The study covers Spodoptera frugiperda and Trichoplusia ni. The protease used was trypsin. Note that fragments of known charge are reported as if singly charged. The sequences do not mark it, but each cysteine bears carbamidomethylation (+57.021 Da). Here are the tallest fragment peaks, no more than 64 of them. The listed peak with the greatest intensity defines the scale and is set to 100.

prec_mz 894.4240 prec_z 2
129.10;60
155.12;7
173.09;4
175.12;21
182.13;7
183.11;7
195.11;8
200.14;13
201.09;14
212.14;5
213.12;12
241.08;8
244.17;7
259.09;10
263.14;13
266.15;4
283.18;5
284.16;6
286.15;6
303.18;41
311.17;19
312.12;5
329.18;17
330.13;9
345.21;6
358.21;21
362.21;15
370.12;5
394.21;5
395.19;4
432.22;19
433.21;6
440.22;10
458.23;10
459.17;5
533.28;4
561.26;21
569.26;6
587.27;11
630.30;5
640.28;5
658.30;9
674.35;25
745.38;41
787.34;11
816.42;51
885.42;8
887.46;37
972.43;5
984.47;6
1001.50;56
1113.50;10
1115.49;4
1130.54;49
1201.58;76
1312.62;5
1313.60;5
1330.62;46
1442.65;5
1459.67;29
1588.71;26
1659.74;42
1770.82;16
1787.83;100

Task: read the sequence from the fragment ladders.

The neutral mass calculated from the precursor m/z 894.4240 and charge 2+ is 1786.833 Da.

Take water plus a proton (19.018) as the start and read the y series from the C-terminus:
y1 175.12: +156.10 = R
y2 303.18: +128.06 = Q
y3 432.22: +129.04 = E
y4 561.26: +129.04 = E
y5 674.35: +113.09 = L/I
y6 745.38: +71.03 = A
y7 816.42: +71.04 = A
y8 887.46: +71.04 = A
y9 1001.50: +114.04 = N
y10 1130.54: +129.04 = E
y11 1201.58: +71.04 = A
y12 1330.62: +129.04 = E
y13 1459.67: +129.05 = E
y14 1588.71: +129.04 = E
y15 1659.74: +71.03 = A
Whole peptide (MH+) minus the last y ion: 128.10 = K

b ions in order from the N-terminus, measured from a proton (1.007):
b2 200.14: +199.13 = a gap, perhaps A + K
b3 329.18: +129.04 = E
b4 458.23: +129.05 = E
b5 587.27: +129.04 = E
b6 658.30: +71.03 = A
b7 787.34: +129.04 = E
b9 972.43: +185.09 = a gap, perhaps A + N, or G + Q

We match the spectrum to KAEEEAENAAALEEQR, calculated mass 1786.833 Da. The masses do not tell L from I, so that choice is not read from the ladders.

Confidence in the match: very strong, 99%
Fragment assignments: 173.09 = AE-CO internal | 175.12 = y1 | 182.13 = b2-H2O | 183.11 = b2-NH3 | 200.14 = b2 | 201.09 = AE internal | 241.08 = EE-H2O internal | 259.09 = EE internal | 286.15 = y2-NH3 | 303.18 = y2 | 311.17 = b3-H2O | 312.12 = AEE-H2O internal | 329.18 = b3 | 330.13 = AEE internal | 432.22 = y3 | 440.22 = b4-H2O | 458.23 = b4 | 561.26 = y4 | 569.26 = b5-H2O | 587.27 = b5 | 658.30 = b6 | 674.35 = y5 | 745.38 = y6 | 787.34 = b7 | 816.42 = y7 | 885.42 = p-H2O(2+) | 887.46 = y8 | 972.43 = b9 | 984.47 = y9-NH3 | 1001.50 = y9 | 1130.54 = y10 | 1201.58 = y11 | 1312.62 = y12-H2O | 1313.60 = y12-NH3 | 1330.62 = y12 | 1442.65 = y13-NH3 | 1459.67 = y13 | 1588.71 = y14 | 1659.74 = y15 | 1787.83 = p